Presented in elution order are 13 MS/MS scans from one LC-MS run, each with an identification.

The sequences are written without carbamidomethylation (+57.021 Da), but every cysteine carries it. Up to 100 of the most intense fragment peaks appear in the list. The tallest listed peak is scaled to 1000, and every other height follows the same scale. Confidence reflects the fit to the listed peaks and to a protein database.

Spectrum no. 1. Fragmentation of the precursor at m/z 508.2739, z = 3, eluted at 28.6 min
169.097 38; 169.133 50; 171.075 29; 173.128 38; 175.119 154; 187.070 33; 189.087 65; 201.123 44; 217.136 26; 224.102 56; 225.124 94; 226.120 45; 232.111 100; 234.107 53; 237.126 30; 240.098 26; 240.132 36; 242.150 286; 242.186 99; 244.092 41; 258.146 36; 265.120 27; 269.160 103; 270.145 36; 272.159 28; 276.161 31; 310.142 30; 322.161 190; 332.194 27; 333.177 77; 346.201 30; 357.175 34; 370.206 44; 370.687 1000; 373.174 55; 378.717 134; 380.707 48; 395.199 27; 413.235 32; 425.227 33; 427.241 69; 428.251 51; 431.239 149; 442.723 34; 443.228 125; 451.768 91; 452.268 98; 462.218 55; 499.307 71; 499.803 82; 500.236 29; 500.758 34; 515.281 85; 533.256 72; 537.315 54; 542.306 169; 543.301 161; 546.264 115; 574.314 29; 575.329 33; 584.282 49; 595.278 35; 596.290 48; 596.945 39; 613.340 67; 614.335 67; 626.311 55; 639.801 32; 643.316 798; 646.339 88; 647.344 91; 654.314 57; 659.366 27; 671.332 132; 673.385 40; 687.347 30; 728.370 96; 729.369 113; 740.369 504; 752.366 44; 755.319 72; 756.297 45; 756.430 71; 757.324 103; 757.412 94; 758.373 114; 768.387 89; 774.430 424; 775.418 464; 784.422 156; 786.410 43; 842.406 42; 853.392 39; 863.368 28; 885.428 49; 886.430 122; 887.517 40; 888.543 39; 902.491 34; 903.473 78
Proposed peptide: IQDKQGIPPDQQR
P(correct): 90%
Bonds covered: 7 of 12
Taxon: Cricetulus griseus
Measured neutral mass: 1521.800 Da
Order not shown by the fragments: I1-Q2, K4-I7
Assignments:
175.12,y1
225.12,b2-NH3
242.15,b2
265.12,y4-NH3(2+)
310.14,int(PPD)
322.16,y5(2+)
357.18,b3
370.69,y6(2+)
431.24,y3
546.26,y4
643.32,y5
740.37,y6
Apparently also in the isolation window: IQQIAEGEK, 2+, precursor 508.27. Ions: y3 333.18, b3 370.21, y4 462.22, y5 533.26, y6 646.34

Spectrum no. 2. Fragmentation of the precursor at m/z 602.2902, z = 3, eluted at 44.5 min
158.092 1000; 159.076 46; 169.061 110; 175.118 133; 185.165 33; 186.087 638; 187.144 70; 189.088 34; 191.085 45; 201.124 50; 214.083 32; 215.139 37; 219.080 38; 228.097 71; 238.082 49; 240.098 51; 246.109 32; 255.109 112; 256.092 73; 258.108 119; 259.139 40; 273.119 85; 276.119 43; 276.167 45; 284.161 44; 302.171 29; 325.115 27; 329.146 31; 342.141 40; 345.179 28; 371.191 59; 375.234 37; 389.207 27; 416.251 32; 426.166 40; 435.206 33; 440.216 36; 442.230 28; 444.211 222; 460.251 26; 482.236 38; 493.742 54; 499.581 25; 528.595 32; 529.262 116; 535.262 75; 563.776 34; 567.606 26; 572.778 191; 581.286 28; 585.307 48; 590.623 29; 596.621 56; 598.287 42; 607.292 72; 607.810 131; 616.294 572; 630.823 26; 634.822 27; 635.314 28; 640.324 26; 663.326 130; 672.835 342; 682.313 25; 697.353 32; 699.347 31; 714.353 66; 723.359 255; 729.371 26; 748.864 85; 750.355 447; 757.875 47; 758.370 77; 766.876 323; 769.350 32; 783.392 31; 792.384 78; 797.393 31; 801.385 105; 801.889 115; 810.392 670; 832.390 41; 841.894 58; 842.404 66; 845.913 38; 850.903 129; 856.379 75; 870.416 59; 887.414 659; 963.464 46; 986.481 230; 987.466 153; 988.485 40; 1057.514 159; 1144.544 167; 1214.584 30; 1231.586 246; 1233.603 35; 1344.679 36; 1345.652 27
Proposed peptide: NASSTLSSAVHSQCVTR
P(correct): 99%
Bonds covered: 16 of 16
Measured neutral mass: 1803.849 Da
Order not shown by the fragments: none
Assignments:
158.09,a2
159.08,int(AS)
169.06,b2-NH3
175.12,y1
186.09,b2
187.14,int(TL-CO)
189.09,int(ST)
201.12,int(LS)
215.14,int(TL)
228.10,int(ASS-H2O)
246.11,int(ASS)
255.11,b3-H2O
256.09,b3-NH3
258.11,int(SST-H2O)
259.14,y2-NH3
273.12,b3
276.12,int(SST)
276.17,y2
284.16,int(STL-H2O)
302.17,int(STL)
342.14,b4-H2O
345.18,int(SSAV)
375.23,y3
435.21,y7-H2O(2+)
444.21,y7(2+)
493.74,y8(2+)
529.26,y9(2+)
535.26,y4
563.78,y10-H2O(2+)
572.78,y10(2+)
607.29,y11-H2O(2+)
616.29,y11(2+)
663.33,y5
672.84,y12(2+)
714.35,y13-H2O(2+)
723.36,y13(2+)
750.36,y6
757.88,y14-H2O(2+)
758.37,y14-H2O(2+) iso1
766.88,y14(2+)
810.39,y15(2+)
845.91,y16(2+)
887.41,y7
986.48,y8
1057.51,y9
1144.54,y10
1231.59,y11

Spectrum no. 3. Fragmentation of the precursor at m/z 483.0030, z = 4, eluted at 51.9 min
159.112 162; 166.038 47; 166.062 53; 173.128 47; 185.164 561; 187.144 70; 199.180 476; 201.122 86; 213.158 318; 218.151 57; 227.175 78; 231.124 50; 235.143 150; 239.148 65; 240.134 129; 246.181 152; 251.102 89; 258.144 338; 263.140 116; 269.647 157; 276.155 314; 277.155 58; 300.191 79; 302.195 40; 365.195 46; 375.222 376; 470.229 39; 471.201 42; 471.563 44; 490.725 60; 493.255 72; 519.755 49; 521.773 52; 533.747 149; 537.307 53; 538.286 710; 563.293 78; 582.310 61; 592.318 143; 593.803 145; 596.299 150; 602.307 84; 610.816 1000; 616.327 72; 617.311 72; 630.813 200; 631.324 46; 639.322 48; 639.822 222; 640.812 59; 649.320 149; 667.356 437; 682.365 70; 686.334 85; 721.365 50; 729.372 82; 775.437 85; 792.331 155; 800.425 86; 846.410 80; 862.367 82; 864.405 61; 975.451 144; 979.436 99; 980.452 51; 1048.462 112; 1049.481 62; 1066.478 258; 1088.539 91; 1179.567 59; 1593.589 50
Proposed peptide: IVSVEKHPDADSLYVEK
P(correct): 90%
Bonds covered: 7 of 16
Measured neutral mass: 1927.983 Da
Order not shown by the fragments: I1-V2, V4-D11, E16-K17
Assignments:
185.16,a2
213.16,b2
258.14,y2-H2O
269.65,y4(2+)
276.16,y2
300.19,b3
375.22,y3
538.29,y4
596.30,b11(2+)
630.81,b12-H2O(2+)
639.82,b12(2+)
721.37,y6-NH3
775.44,b7-H2O

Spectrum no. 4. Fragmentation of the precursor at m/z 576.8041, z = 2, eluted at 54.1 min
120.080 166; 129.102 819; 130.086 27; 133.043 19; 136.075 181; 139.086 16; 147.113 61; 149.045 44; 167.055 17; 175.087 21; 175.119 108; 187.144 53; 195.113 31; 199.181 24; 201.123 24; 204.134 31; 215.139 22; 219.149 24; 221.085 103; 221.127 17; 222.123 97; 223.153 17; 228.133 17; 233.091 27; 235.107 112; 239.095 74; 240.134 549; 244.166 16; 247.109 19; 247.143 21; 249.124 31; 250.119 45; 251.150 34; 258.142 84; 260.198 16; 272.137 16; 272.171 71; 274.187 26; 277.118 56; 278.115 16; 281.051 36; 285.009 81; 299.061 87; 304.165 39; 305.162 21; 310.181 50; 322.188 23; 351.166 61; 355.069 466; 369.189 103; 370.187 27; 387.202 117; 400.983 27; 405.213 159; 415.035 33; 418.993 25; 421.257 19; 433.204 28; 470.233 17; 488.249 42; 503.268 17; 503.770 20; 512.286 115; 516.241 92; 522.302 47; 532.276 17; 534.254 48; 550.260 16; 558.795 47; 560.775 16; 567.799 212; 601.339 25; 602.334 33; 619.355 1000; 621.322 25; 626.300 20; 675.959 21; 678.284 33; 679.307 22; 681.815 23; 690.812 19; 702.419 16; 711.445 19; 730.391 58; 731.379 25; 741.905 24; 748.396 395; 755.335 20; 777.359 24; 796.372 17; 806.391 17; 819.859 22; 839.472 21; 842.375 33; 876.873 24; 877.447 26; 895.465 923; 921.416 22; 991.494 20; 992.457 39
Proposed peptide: EKFEPTVFR
P(correct): 99%
Bonds covered: 8 of 8
Measured neutral mass: 1151.594 Da
Order not shown by the fragments: none
Assignments:
120.08,immonium F
175.12,y1
201.12,int(TV)
219.15,int(VF-CO)
240.13,b2-H2O
247.14,int(VF)
249.12,int(FE-CO)
258.14,b2
277.12,int(FE)
305.16,y2-NH3
310.18,y5(2+)
322.19,y2
387.20,b3-H2O
405.21,b3
421.26,y3
503.77,y8-NH3(2+)
512.29,y8(2+)
516.24,b4-H2O
522.30,y4
534.25,b4
567.80,precursor-H2O(2+)
601.34,y5-H2O
602.33,y5-NH3
619.36,y5
730.39,y6-H2O
748.40,y6
877.45,y7-H2O
895.47,y7

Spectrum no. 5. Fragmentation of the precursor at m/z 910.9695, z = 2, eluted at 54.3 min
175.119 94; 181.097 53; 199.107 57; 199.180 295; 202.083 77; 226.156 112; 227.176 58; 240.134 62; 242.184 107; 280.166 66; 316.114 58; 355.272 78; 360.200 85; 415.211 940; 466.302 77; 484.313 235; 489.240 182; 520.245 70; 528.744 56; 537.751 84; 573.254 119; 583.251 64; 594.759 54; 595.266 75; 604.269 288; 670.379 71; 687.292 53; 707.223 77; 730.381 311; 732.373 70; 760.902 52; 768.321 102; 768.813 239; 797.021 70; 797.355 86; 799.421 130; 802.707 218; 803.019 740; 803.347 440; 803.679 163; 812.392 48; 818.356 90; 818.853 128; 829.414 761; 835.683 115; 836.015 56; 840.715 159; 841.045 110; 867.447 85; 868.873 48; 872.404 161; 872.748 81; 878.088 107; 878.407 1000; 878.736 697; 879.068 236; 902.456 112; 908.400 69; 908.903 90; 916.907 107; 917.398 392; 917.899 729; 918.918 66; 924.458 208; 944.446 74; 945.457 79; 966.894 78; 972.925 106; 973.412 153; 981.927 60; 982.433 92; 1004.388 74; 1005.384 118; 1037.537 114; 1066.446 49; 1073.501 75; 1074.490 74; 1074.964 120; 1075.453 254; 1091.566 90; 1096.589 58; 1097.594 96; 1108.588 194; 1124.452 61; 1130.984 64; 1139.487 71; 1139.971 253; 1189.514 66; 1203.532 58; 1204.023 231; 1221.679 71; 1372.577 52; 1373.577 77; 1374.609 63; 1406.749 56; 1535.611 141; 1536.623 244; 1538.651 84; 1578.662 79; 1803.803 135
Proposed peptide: SNVNGGAIALGHPLGGSGSR
P(correct): 90%
Bonds covered: 11 of 19
Taxon: Cricetulus griseus
Measured neutral mass: 1819.924 Da
Order not shown by the fragments: S1-N2, G5-A7, P13-L14, G15-S19
Assignments:
175.12,y1
202.08,b2
520.25,y6
583.25,b7-NH3
730.38,y8
760.90,y17(2+)
867.45,y9
902.46,precursor-NH3(2+)
924.46,y10
1037.54,y11
1091.57,b12
1108.59,y12
1221.68,y13
1406.75,y16

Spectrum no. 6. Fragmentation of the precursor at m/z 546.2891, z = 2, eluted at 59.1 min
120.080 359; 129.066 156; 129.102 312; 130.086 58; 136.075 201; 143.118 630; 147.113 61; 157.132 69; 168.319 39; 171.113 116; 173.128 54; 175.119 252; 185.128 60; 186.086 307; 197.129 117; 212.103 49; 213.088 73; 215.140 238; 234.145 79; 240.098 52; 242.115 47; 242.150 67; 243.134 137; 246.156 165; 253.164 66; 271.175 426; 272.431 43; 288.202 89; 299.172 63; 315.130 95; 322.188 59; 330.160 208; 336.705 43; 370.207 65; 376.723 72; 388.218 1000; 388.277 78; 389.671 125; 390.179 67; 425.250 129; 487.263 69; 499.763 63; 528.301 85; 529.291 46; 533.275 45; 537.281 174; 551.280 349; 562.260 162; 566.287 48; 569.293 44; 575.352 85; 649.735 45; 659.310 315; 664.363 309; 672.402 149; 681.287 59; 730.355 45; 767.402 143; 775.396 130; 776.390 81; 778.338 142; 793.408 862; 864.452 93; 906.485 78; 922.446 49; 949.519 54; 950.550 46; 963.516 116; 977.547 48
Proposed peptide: GAGIEIYPGSK
P(correct): 99%
Bonds covered: 8 of 10
Measured neutral mass: 1090.564 Da
Order not shown by the fragments: G1-A2, P8-G9
Assignments:
129.07,b2
129.10,y1-H2O
130.09,y1-NH3
136.08,immonium Y
143.12,int(GI-CO)
147.11,y1
171.11,int(GI)
186.09,b3
215.14,int(IE-CO)
234.15,y2
242.12,int(PGS)
242.15,int(AGI)
243.13,int(IE)
271.18,a4
299.17,b4
370.21,y4-H2O
388.22,y4
533.28,y5-H2O
537.28,precursor-H2O(2+)
551.28,y5
664.36,y6
775.40,y7-H2O
776.39,y7-NH3
793.41,y7
906.49,y8
963.52,y9

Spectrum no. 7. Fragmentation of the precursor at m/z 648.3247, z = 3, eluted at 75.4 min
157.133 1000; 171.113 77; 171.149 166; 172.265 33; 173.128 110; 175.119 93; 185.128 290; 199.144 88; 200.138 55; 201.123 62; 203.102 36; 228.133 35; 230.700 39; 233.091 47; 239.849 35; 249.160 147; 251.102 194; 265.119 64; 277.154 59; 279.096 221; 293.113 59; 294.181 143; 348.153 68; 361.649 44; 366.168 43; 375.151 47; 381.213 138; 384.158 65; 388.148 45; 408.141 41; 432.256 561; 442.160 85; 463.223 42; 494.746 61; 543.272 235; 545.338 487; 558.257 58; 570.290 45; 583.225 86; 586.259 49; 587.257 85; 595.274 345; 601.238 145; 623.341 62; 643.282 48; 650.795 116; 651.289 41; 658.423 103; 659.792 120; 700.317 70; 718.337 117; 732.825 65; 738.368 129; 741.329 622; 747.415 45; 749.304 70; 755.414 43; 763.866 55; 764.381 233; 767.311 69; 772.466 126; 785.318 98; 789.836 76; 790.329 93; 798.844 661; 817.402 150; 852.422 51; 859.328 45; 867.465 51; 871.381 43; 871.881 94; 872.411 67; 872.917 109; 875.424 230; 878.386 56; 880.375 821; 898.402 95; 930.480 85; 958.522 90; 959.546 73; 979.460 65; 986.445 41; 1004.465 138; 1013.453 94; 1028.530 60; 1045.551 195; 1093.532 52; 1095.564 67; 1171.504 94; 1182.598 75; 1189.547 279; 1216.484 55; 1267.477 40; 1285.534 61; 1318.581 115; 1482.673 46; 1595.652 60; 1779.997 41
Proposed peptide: EGYHNPSISGENLIGLSR
P(correct): 99%
Bonds covered: 10 of 17
Taxon: Cricetulus griseus
Measured neutral mass: 1941.952 Da
Order not shown by the fragments: E1-N5, G10-E11, G15-S17
Assignments:
175.12,y1
384.16,b7-H2O(2+)
388.15,int(SGEN)
432.26,y4
545.34,y5
583.23,b5-H2O
586.26,b11(2+)
601.24,b5
623.34,y12(2+)
643.28,b12(2+)
658.42,y6
767.31,b7-H2O
772.47,y7
785.32,b7
898.40,b8
958.52,y9
1028.53,y10-NH3
1045.55,y10
1171.50,b11
1285.53,b12
Apparently also in the isolation window: ALYDYEGQEHDELSFK, 3+, precursor 648.62. Ions: b2 185.13, y2 294.18, y3 381.21, y6 738.37, y7 875.42, y8 1004.47, y10 1189.55, y11 1318.58

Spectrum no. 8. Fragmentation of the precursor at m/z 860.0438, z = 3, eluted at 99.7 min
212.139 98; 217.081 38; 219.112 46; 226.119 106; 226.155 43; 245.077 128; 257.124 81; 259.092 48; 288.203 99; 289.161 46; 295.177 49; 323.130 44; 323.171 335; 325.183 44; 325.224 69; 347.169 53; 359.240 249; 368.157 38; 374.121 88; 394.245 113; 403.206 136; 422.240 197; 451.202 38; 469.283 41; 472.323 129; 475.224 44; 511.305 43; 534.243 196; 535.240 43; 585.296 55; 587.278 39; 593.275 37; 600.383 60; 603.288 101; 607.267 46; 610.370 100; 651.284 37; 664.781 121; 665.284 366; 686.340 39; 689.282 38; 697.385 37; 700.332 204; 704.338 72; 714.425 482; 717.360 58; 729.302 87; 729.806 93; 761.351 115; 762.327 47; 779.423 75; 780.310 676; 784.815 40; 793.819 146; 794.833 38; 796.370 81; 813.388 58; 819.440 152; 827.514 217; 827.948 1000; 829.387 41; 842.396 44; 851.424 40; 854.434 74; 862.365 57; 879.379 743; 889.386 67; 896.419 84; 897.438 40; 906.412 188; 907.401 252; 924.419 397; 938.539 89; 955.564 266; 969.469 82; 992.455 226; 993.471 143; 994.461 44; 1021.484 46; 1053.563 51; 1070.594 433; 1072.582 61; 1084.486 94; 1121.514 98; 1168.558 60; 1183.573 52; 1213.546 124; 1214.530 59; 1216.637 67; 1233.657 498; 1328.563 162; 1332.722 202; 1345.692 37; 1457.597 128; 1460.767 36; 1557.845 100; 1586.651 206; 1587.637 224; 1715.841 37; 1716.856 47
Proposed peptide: KPVWVDEDDEDEEIVDMMNNR
P(correct): 90%
Bonds covered: 17 of 20
Measured neutral mass: 2577.110 Da
Order not shown by the fragments: K1-P2, D6-E7, N20-R21
Assignments:
226.16,b2
289.16,y2
325.22,b3
374.12,int(EDE)
403.21,y3
511.31,b4
534.24,y4
607.27,b10(2+)
610.37,b5
664.78,b11(2+)
665.28,y5
729.30,b12(2+)
729.81,b12(2+) iso1
780.31,y6
784.82,b13-H2O(2+)
793.82,b13(2+)
854.43,b7
862.37,y7-NH3
879.38,y7
969.47,b8
992.46,y8
1084.49,b9
1121.51,y9
1213.55,b10
1328.56,b11
1457.60,b12
1586.65,b13
Apparently also in the isolation window: FAQQQTGYPPQVYDQINQIAIR, 3+, precursor 860.11. Ions: b2 219.11, y2 288.20, b3 347.17, y3 359.24, y4 472.32, y5 600.38, b5 603.29, b6 704.34, y6 714.43, b7 761.35, b8 924.42, y8 955.56, y9 1070.59, y10 1233.66, y11 1332.72, y13 1557.85

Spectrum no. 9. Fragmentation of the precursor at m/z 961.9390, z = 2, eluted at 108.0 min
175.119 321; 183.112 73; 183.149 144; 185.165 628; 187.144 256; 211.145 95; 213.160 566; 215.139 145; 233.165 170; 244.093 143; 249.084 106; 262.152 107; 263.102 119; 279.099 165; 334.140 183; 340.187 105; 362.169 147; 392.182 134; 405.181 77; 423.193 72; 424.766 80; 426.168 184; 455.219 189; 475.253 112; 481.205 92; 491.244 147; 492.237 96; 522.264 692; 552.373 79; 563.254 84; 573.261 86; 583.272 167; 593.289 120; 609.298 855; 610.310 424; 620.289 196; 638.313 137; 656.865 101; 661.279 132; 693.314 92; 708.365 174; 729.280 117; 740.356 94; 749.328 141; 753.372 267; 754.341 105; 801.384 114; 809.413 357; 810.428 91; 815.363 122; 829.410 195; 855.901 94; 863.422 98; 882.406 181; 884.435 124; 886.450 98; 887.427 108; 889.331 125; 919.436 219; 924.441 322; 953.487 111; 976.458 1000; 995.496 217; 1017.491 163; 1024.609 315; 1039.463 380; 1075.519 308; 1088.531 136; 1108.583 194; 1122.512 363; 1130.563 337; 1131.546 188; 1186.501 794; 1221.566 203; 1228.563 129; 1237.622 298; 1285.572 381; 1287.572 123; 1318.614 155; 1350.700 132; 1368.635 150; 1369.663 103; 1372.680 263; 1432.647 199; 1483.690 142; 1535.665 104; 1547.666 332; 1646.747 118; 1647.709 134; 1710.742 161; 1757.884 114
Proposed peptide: VLYDFVM[Oxidation]DDTVSPYSR
P(correct): 99%
Bonds covered: 13 of 15
Measured neutral mass: 1921.863 Da
Order not shown by the fragments: V1-L2, P13-Y14
Assignments:
175.12,y1
185.17,a2
213.16,b2
262.15,y2
362.17,int(DFV)
392.18,int(LYD)
426.17,int(YDF)
491.24,b4
522.26,y4
609.30,y5
638.31,b5
708.37,y6
809.41,y7
924.44,y8
1039.46,y9
1122.51,y10-CH4SO
1186.50,y10
1221.57,y11-CH4SO
1285.57,y11
1368.64,y12-CH4SO
1432.65,y12
1547.67,y13
1710.74,y14
Apparently also in the isolation window: TLNDELEIIEGMKFDR, 2+, precursor 961.98. Ions: b2 215.14, y6 753.37, y8 995.50, y9 1108.58, y10 1237.62, y11 1350.70

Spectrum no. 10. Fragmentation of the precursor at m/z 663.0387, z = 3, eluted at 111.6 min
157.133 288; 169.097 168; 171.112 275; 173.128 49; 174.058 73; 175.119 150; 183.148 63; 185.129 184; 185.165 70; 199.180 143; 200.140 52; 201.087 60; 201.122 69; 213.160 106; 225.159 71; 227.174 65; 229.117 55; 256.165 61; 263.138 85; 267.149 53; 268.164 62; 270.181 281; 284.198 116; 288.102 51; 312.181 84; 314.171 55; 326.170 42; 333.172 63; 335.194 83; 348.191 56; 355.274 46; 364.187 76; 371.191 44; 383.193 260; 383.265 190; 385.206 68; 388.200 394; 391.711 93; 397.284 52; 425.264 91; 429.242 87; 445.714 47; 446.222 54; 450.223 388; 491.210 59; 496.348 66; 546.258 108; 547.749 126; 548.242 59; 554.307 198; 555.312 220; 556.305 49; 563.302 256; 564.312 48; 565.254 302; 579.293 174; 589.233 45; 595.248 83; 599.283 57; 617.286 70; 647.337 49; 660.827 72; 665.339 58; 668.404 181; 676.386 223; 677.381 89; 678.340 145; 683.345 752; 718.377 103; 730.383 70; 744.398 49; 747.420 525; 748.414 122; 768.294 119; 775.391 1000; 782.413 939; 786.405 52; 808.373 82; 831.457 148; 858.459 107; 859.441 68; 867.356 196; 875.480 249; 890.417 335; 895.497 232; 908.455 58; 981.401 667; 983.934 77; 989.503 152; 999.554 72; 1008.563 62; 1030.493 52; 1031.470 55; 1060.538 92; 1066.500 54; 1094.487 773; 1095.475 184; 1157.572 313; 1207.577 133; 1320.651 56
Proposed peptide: VAVLISGTGSNLQALIDSTK
P(correct): 99%
Bonds covered: 11 of 19
Measured neutral mass: 1986.094 Da
Order not shown by the fragments: V1-A2, S6-N11, S18-K20
Assignments:
171.11,b2
270.18,b3
335.19,y3
383.27,b4
429.24,y8-H2O(2+)
450.22,y4
496.35,b5
563.30,y5
676.39,y6
747.42,y7
858.46,y8-NH3
875.48,y8
999.55,b11

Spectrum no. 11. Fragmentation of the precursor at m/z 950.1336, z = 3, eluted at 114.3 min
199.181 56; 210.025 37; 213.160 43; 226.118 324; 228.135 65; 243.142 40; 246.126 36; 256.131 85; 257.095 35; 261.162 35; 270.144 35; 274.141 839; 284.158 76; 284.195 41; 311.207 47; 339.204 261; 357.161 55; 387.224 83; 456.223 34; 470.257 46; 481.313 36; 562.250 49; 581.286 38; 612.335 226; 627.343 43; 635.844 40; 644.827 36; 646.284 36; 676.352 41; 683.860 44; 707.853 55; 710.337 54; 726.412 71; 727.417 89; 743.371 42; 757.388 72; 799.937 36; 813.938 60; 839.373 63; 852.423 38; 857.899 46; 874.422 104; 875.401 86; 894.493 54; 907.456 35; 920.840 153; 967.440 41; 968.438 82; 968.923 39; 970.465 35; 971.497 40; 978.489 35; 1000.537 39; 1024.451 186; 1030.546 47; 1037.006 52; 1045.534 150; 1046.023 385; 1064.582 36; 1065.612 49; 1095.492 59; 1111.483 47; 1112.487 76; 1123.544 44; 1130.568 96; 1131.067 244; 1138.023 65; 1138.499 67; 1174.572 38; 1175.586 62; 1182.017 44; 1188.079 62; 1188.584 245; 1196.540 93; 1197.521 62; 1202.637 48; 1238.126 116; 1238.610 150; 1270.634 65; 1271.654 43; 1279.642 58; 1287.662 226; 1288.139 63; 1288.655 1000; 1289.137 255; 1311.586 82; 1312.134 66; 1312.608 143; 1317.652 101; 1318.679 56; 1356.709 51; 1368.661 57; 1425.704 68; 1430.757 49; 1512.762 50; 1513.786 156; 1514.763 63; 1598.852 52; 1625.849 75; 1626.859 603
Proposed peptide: ICTVDGIPARLDILDTAGQEEFGAMR
P(correct): 90%
Bonds covered: 13 of 25
Taxon: Cricetulus griseus
Measured neutral mass: 2847.379 Da
Order not shown by the fragments: I1-C2, T3-V4, P8-L14, F22-R26
Assignments:
246.13,a2
357.16,b3-H2O
456.22,b4-H2O
581.29,y5
646.28,b6
710.34,y6
839.37,y7
874.42,y16-H2O(2+)
967.44,y8
1024.45,y9
1037.01,y19-NH3(2+)
1045.53,y19(2+)
1095.49,y10
1130.57,y21(2+)
1131.07,y21(2+) iso1
1188.08,y22(2+)
1196.54,y11
1279.64,y24-NH3(2+)
1288.14,y24(2+)
1311.59,y12

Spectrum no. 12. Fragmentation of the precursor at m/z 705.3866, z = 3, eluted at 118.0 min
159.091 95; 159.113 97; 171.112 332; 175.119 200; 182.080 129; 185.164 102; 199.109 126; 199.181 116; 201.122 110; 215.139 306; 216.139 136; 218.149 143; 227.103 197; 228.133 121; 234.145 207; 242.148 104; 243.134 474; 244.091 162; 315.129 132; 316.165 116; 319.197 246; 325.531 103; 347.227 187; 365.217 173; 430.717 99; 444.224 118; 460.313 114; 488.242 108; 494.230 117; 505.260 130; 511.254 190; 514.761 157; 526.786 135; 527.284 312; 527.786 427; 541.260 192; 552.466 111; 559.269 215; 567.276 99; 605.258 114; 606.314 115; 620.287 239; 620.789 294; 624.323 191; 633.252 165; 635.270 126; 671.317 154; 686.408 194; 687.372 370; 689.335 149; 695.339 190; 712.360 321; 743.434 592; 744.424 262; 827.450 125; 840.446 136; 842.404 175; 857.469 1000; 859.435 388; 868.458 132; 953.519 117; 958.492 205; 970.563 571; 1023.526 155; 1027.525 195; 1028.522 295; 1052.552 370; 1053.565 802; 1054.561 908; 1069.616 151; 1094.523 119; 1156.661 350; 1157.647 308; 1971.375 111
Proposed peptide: AVANEVGAFVSVINGPEIISK
P(correct): 99%
Bonds covered: 13 of 20
Measured neutral mass: 2113.138 Da
Order not shown by the fragments: A1-V2, N4-A8, P16-E17, S20-K21
Assignments:
171.11,b2
228.13,int(VGA)
234.15,y2
242.15,b3
315.13,int(ANE)
347.23,y3
460.31,y4
567.28,b6-NH3
686.41,y6
695.34,b8-NH3
712.36,b8
743.43,y7
840.45,y8-NH3
842.40,b9-NH3
857.47,y8
859.44,b9
953.52,y9-NH3
958.49,b10
970.56,y9
1027.53,b11-H2O
1028.52,b11-NH3
1069.62,y10
1156.66,y11

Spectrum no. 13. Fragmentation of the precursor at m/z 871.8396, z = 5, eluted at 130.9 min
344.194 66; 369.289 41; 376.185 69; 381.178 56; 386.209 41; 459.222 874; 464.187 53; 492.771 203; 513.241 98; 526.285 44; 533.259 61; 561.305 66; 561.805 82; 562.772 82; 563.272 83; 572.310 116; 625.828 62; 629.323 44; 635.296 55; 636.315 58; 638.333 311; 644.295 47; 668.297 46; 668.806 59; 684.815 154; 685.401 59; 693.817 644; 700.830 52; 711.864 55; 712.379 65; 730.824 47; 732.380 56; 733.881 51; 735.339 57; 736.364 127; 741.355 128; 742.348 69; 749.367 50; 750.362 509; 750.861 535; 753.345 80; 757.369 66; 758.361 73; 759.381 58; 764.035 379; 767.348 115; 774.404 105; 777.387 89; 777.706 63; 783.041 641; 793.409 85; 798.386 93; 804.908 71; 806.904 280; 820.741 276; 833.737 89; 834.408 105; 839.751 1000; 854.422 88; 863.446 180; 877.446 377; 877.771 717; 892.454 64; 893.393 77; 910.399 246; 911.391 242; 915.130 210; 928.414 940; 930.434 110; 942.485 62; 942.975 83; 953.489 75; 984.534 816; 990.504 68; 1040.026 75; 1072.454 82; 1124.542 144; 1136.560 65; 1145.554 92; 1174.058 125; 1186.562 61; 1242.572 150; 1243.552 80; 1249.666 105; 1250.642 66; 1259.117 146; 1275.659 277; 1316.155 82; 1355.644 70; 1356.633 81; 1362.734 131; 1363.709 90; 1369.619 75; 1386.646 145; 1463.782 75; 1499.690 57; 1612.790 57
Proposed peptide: QAFHEDTVPVFDLLILGIGPDGHTCSLFPGHPLLQEQEK
P(correct): 99%
Bonds covered: 19 of 38
Measured neutral mass: 4354.162 Da
Order not shown by the fragments: Q1-V8, P20-H23, T24-L27, P29-G30, P32-L33, L34-Q35, E36-K39
Assignments:
376.19,int(FDL)
386.21,y3-H2O
459.22,int(PVFD)
492.77,y8(2+)
513.24,b9(2+)
533.26,y4
561.31,y9(2+)
561.81,y9(2+) iso1
562.77,b10(2+)
563.27,b10(2+) iso1
572.31,int(PVFDL)
629.32,y11-H2O(2+)
636.32,b11(2+)
638.33,y11(2+)
644.30,y5-NH3
684.82,b12-H2O(2+)
693.82,b12(2+)
711.86,y12(2+)
741.36,b13-H2O(2+)
750.36,b13(2+)
750.86,b13(2+) iso1
757.37,y6-NH3
764.04,y20(3+)
774.40,y6
783.04,y21(3+)
798.39,b14-NH3(2+)
806.90,b14(2+)
820.74,y22(3+)
839.75,y23(3+)
863.45,b15(2+)
877.45,y24(3+)
910.40,b8-H2O
911.39,b8-NH3
915.13,y25(3+)
928.41,b8
942.49,y16(2+)
984.53,y8
990.50,y27(3+)
1124.54,b10
1136.56,y20-H2O(2+)
1145.55,y20(2+)
1174.06,y21(2+)
1259.12,y23(2+)
1275.66,y11
1363.71,y25-NH3(2+)
1369.62,b12-NH3
1386.65,b12
1499.69,b13
1612.79,b14

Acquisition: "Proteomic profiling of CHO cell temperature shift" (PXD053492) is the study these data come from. The sample was taken from Cricetulus griseus. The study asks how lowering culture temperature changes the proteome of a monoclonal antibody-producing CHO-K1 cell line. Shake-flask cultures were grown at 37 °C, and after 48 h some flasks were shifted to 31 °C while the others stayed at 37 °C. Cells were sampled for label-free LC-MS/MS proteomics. Conditions of this sample: strain: CHO-K1 (monoclonal antibody producing); material: cells; medium: SFM-II; treatment: 37 °C (no shift). Proteolytic enzyme: trypsin. Fragmentation by HCD; spectra measured on Orbitrap Eclipse.